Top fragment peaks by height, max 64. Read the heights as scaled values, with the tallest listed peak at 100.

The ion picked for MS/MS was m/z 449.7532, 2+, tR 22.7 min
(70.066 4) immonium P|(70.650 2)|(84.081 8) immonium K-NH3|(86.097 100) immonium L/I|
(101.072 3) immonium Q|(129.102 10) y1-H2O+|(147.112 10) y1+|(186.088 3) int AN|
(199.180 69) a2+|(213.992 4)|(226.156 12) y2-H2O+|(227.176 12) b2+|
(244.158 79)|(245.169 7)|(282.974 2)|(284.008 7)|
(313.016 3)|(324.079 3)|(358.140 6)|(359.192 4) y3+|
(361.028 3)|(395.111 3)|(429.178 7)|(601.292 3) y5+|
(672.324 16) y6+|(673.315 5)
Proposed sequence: LIANQDPK
Posterior probability: 95%
Modifications: none
Molecular formula: C39H67N11O13
Precursor error: -0.1 ppm
Bonds covered: 4 of 7
From protein: DNA-directed RNA polymerase subunit beta' (rpoC, Q04IK7)
Location: 716-723

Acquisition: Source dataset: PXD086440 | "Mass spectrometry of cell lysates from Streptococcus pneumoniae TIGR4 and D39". Species in the dataset: Streptococcus pneumoniae TIGR4 and Streptococcus pneumoniae D39. For digestion, trypsin was used. These spectra were measured on Q Exactive HF.